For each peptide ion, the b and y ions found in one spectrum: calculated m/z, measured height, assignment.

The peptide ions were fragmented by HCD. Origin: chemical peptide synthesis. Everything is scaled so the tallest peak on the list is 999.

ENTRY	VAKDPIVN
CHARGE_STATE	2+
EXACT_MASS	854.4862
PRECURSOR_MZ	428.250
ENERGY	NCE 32
mass       height     annotation
================================
133.061    999        y1
171.113    60         b2
232.129    250        y2
299.208    70         b3
343.198    80         y6^2+
414.235    519        b4
442.266    60         y4
511.287    180        b5
624.372    490        b6
685.388    120        y6
723.440    90         b7
756.425    90         y7

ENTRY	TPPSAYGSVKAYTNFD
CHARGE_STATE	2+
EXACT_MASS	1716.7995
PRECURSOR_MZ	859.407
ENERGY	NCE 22
mass       height     annotation
================================
199.108    529        b2
281.113    180        y2
296.160    80         b3
383.193    70         b4
395.156    110        y3
454.230    250        b5
496.204    160        y4
617.293    240        b6
659.267    80         y5
719.354    210        b14^2+
760.357    729        y14^2+
761.346    60         b8
792.888    569        b15^2+
808.883    999        y15^2+
988.510    60         b10
1044.500   60         y9
1059.547   90         b11
1101.521   360        y10
1222.610   220        b12
1264.584   240        y11
1323.658   80         b13
1335.622   90         y12
1519.706   450        y14

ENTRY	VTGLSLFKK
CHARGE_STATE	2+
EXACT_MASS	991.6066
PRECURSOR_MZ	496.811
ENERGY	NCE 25
mass       height     annotation
================================
147.113    70         y1
201.123    440        b2
258.145    50         b3
275.208    40         y2
371.229    40         b4
396.753    180        y7^2+
422.276    50         y3
447.276    599        y8^2+
535.360    40         y4
571.345    10         b6
622.392    240        y5
718.413    20         b7
735.476    60         y6
792.498    999        y7
846.508    20         b8
893.545    360        y8

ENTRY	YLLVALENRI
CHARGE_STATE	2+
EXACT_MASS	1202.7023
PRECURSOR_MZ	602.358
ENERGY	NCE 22
mass       height     annotation
================================
132.102    102        y1
277.155    845        b2
288.203    51         y2
390.239    615        b3
402.246    179        y3
464.285    102        y8^2+
489.307    307        b4
531.289    461        y4
536.811    435        b9^2+
560.344    282        b5
644.373    717        y5
673.428    128        b6
715.410    999        y6
802.471    51         b7
814.478    563        y7
927.562    615        y8
1072.615   102        b9

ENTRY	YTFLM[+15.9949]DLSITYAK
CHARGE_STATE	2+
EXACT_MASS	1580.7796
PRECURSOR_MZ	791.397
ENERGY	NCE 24
mass       height     annotation
================================
147.113    108        y1
218.150    189        y2
265.118    351        b2
381.213    216        y3
412.187    243        b3
482.261    405        y4
525.271    189        b4
529.265    108        y9^2+
585.807    216        y10^2+
595.345    135        y5
659.342    972        y11^2+
672.306    135        b5
682.377    432        y6
709.865    216        y12^2+
787.333    108        b6
795.461    216        y7
900.417    81         b7
910.488    621        y8
987.449    27         b8
1057.523   999        y9
1170.608   540        y10
1201.581   27         b10
1317.676   378        y11
1418.724   27         y12

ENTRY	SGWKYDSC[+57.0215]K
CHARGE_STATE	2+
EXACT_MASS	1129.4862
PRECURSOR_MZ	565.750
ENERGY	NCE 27
mass       height     annotation
================================
145.061    70         b2
147.113    270        y1
307.143    120        y2
331.140    230        b3
394.175    539        y3
400.684    130        y6^2+
459.235    50         b4
493.724    490        y7^2+
509.202    200        y4
522.234    340        y8^2+
622.298    100        b5
672.266    999        y5
737.325    370        b6
800.361    649        y6
824.357    100        b7
984.388    140        b8
986.440    80         y7
1043.462   20         y8

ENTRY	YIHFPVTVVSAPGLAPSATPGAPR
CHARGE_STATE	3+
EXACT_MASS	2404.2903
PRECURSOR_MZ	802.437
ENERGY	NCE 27
mass       height     annotation
================================
272.172    30         y2
414.214    40         b3
427.230    270        y9^2+
462.749    50         y10^2+
479.263    50         b8^2+
497.283    140        y5
528.797    30         b9^2+
561.282    60         b4
572.313    20         b10^2+
596.328    310        y13^2+
598.331    60         y6
607.832    20         b11^2+
631.846    30         y14^2+
669.368    50         y7
684.869    30         b13^2+
741.411    20         b14^2+
756.400    50         y8
757.403    40         b6
776.930    20         b15^2+
853.453    999        y9
858.451    50         b7
924.490    180        y10
957.519    100        b8
1037.574   20         y11
1056.588   80         b9
1094.595   40         y12
1143.620   30         b10
1191.648   350        y13
1214.657   160        b11
1349.717   20         y15
1368.731   30         b13
1481.815   30         b14
1552.852   80         b15

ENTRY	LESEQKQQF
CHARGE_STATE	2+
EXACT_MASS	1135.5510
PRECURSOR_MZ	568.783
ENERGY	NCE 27
mass       height     annotation
================================
166.086    160        y1
243.134    869        b2
294.145    90         y2
330.166    90         b3
422.203    100        y3
447.719    60         y7^2+
459.209    50         b4
486.243    160        b8^2+
512.241    20         y8^2+
550.298    180        y4
587.267    60         b5
678.357    200        y5
715.362    60         b6
807.400    110        y6
843.421    200        b7
894.432    999        y7
971.479    80         b8
1023.474   130        y8

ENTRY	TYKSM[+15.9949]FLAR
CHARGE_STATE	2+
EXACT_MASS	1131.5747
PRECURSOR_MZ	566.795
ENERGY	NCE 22
mass       height     annotation
================================
175.119    70         y1
246.156    50         y2
265.118    170        b2
359.240    20         y3
393.213    50         b3
434.739    999        y7^2+
480.245    40         b4
506.309    50         y4
516.271    170        y8^2+
627.281    20         b5
653.344    70         y5
740.376    629        y6
868.471    370        y7
887.433    40         b7
958.470    20         b8

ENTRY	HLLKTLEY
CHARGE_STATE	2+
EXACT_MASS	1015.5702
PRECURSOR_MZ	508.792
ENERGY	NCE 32
mass       height     annotation
================================
182.081    569        y1
251.150    999        b2
297.192    40         b5^2+
311.124    90         y2
353.734    90         b6^2+
364.234    280        b3
418.255    230        b7^2+
424.208    30         y3
492.329    120        b4
525.255    30         y4
593.377    120        b5
653.350    120        y5
706.461    100        b6
766.435    290        y6
835.504    90         b7
879.519    120        y7

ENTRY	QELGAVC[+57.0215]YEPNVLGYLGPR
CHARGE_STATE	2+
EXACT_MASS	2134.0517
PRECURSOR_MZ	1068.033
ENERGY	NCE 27
mass       height     annotation
================================
258.108    150        b2
272.172    40         y2
329.193    130        y3
371.193    130        b3
428.214    40         b4
442.277    70         y4
499.251    130        b5
598.320    120        b6
605.341    40         y5
662.362    200        y6
758.350    40         b7
769.377    40         y13^2+
775.446    150        y7
874.515    20         y8
921.413    40         b8
939.483    100        y17^2+
1050.456   110        b9
1085.610   999        y10
1214.653   330        y11
1360.620   20         b12
1377.716   340        y12
1537.747   719        y13
1636.815   260        y14
1707.852   50         y15
1764.874   140        y16
1877.958   30         y17